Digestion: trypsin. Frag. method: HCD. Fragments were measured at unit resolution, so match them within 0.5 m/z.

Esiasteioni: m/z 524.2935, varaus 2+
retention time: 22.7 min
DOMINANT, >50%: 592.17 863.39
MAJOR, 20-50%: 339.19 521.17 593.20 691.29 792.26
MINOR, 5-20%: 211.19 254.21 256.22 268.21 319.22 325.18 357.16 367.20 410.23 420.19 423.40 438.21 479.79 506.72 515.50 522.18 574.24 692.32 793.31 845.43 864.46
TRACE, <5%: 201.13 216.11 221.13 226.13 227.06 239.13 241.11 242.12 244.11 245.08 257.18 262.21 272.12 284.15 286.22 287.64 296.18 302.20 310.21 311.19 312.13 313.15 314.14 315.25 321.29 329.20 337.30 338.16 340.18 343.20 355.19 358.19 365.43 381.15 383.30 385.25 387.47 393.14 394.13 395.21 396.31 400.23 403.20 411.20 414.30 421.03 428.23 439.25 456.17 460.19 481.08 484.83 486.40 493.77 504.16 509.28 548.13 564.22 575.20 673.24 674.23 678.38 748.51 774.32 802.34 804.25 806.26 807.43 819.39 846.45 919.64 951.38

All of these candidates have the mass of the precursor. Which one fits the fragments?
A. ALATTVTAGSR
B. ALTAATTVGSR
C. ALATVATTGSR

Answer: C, ALATVATTGSR.

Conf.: 0.99
Fragment annotation: 262.21: y2, 319.22: y3, 420.19: y4, 521.17: y5, 592.17: y6, 691.29: y7, 792.26: y8, 863.39: y9, 256.22: b3, 357.16: b4, 456.17: b5, 244.11: y2-H2O, 403.20: y4-NH3, 574.24: y6-H2O, 673.24: y7-H2O, 774.32: y8-H2O, 423.40: y9-H2O^2, 339.19: b4-H2O, 438.21: b5-H2O, 509.28: b6-H2O, 329.20: a4, 428.23: a5, 845.43: y9-H2O or a10, 515.50: precursor-H2O^2, 358.19: b4 iso1, 421.03: y4 iso1, 439.25: b5-H2O iso1, 522.18: y5 iso1, 593.20: y6 iso1, 692.32: y7 iso1, 793.31: y8 iso1, 864.46: y9 iso1